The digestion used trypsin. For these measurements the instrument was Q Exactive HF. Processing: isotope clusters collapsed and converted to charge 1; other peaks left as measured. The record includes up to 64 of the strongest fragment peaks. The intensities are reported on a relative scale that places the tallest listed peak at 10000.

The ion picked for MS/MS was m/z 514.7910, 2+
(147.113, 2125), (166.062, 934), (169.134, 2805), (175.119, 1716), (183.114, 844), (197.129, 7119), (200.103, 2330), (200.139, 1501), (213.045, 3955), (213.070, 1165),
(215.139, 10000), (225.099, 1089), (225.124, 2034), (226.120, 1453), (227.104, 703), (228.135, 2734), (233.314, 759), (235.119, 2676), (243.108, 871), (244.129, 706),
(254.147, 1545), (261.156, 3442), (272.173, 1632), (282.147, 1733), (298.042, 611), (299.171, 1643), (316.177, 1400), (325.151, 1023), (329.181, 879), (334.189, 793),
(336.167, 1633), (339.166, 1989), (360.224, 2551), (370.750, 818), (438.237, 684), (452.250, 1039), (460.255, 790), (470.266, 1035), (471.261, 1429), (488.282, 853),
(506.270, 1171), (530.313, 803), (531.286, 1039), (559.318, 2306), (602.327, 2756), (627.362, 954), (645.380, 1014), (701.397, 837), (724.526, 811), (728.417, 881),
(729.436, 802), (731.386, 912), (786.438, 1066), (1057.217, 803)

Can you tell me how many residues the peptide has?
Peptide length = 10 residues.

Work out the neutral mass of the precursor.
By the relation M = (m/z − 1.00728) × 2, M is 1027.567 Da.

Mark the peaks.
{"y1": 147.113, "y2": 261.156, "y3": 360.224, "y4": 488.282, "y5": 559.318, "y7": 729.436, "y8": 786.438, "b5": 470.266, "y2-NH3": 244.129, "y4-NH3": 471.261, "b2-H2O": 225.124, "b3-H2O": 282.147, "b4-H2O": 339.166, "b5-H2O": 452.250, "a2": 215.139, "precursor-NH3++": 506.270, "internal-IGG": 228.135, "internal-AQV": 299.171}

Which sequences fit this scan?
1. EIGGLAQVNK - 99%

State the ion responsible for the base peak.
The peak at m/z 215.139 belongs to a2, i.e. the first 2 residues (EI), charge 1+, minus CO.

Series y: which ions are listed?
y1, y2, y3, y4, y5, y7 and y8.

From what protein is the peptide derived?
AT-rich interactive domain-containing protein 1B (ARID1B, Q8NFD5), residues 1179 to 1188.

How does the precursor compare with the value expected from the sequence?
Computed m/z 514.7904, giving +1.2 ppm error.